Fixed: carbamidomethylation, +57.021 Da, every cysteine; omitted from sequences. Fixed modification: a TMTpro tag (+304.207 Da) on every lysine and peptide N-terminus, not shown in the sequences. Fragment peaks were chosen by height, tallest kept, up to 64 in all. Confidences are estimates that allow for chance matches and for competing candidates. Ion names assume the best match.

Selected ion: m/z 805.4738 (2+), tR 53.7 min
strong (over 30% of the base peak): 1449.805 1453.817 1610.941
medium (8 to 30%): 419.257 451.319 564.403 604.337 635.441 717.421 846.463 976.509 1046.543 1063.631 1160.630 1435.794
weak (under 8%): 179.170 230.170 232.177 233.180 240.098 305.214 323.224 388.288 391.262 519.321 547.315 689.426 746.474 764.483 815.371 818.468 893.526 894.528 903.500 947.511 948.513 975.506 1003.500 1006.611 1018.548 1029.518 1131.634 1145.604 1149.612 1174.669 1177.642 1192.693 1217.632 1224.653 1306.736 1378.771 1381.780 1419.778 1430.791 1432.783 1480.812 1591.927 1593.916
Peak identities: 451.319 (y(1)) | 564.403 (y(2)) | 635.441 (y(3)) | 764.483 (y(4)) | 893.526 (y(5)) | 1006.611 (y(6)) | 1063.631 (y(7)) | 419.257 (b(1)) | 547.315 (b(2)) | 604.337 (b(3)) | 717.421 (b(4)) | 846.463 (b(5)) | 975.506 (b(6)) | 1046.543 (b(7)) | 746.474 (y(4)-H2O) | 1174.669 (y(8)-NH3) | 1029.518 (b(7)-NH3) | 391.262 (a(1)) | 519.321 (a(2)) | 689.426 (a(4)) | 818.468 (a(5)) | 947.511 (a(6)) | 1018.548 (a(7)) | 305.214 (tag ion)
Sequence: NQGIEEALK [almost certain]
PTMs: only the fixed ones
Theoretical neutral mass: 1608.9332 Da
Precursor mass error: -0.1 ppm
Cleavages seen: 8 of 8
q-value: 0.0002
Protein match: Vinculin (Vcl, P85972)
Position in protein: 220-228
Species: Rattus norvegicus
Measured neutral mass: 1608.933 Da
Stretches of unproven order: none

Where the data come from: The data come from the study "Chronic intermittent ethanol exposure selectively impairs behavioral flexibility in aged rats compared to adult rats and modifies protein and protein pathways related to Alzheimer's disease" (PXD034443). The sample originates from Rattus norvegicus. The sample: material: hippocampus; time: aged (70 weeks old at start); tmt mix: ethanol gavage and water gavage rats; fraction: 21. Protease for the digest: trypsin. The measurements were made on Q Exactive HF.